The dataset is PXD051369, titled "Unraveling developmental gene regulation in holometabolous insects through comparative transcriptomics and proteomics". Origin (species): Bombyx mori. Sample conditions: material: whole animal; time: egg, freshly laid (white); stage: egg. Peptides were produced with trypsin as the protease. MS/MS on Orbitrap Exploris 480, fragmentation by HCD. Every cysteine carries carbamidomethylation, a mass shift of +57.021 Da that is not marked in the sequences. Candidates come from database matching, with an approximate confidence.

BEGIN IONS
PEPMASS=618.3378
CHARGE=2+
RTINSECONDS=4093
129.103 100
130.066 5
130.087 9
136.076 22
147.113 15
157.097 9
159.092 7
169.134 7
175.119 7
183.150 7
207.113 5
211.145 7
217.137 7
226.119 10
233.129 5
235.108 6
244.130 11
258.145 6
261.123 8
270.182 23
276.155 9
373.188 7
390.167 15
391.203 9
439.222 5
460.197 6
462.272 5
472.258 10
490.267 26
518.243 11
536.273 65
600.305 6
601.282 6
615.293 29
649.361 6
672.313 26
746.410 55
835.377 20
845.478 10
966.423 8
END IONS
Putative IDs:
1. FDKVPLPYEK, probability 0.99
Monoisotopic mass: 1234.6598 Da
Precursor error: +1.0 ppm
Share of listed intensity explained: 68%
Protein match: Aconitate hydratase, mitochondrial (A0A8R1WL36)
Protein positions: 44-53
Measured neutral mass: 1234.661 Da
Stretches of unproven order: F1-K3
Fragment ions:
  129.103 y1-H2O
  130.087 y1-NH3
  136.076 imm Y
  147.113 y1
  183.150 int. PL-CO
  211.145 int. PL
  233.129 int. PY-CO
  235.108 a2
  244.130 int. DK
  258.145 y2-H2O
  261.123 int. PY
  276.155 y2
  373.188 b3-H2O
  390.167 int. PYE
  439.222 y3
  462.272 a4
  472.258 b4-H2O
  490.267 b4
  536.273 y4
  600.305 int. PLPYE
  649.361 y5
  746.410 y6
  845.478 y7